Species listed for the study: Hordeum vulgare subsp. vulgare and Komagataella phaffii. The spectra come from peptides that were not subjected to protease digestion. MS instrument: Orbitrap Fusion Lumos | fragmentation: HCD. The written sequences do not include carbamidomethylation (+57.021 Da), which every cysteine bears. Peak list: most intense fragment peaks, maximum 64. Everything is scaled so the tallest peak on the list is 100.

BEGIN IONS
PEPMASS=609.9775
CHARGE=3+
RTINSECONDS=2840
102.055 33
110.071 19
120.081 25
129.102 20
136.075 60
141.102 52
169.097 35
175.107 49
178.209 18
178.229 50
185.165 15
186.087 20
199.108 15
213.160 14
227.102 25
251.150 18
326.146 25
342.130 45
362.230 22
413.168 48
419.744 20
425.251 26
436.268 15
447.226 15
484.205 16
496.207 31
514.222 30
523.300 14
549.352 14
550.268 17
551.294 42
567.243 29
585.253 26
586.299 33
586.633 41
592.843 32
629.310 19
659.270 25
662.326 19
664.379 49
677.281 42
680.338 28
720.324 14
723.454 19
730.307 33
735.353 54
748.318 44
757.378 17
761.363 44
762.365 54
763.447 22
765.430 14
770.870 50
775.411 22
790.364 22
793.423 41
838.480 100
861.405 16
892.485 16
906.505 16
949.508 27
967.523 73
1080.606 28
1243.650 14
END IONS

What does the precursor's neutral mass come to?
1826.911 Da, obtained as 3 × (m/z − 1.00728).

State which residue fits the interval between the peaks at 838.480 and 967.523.
The observed gap, 129.043, agrees with the residue mass of glutamate (E), 129.043.

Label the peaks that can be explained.
- y2, 175.107
- y4, 425.251
- y7, 723.454
- y7++, 362.230
- y8, 838.480
- y8++, 419.744
- y9, 967.523
- y10, 1080.606
- y16+++, 586.299
- b2, 169.097
- b4, 413.168
- b5, 484.205
- b6, 585.253
- b7, 748.318
- b8, 861.405
- b14++, 770.870
- y9-H2O, 949.508
- y14-NH3++, 757.378
- b6-H2O, 567.243
- b7-H2O, 730.307
- a2, 141.102
- a7, 720.324
- internal IV-CO, 185.165
- internal PE-CO, 199.108
- internal IV, 213.160
- internal PE, 227.102
- internal IH, 251.150
- internal PED, 342.130
- internal GKIH, 436.268
- internal PEDATY, 677.281
- immonium E, 102.055
- immonium H, 110.071
- immonium Y, 136.075
- y16+++ 13C, 586.633

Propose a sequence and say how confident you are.
APEDATYLEDGKIHIVG
Confidence: 98%
Alternatives: none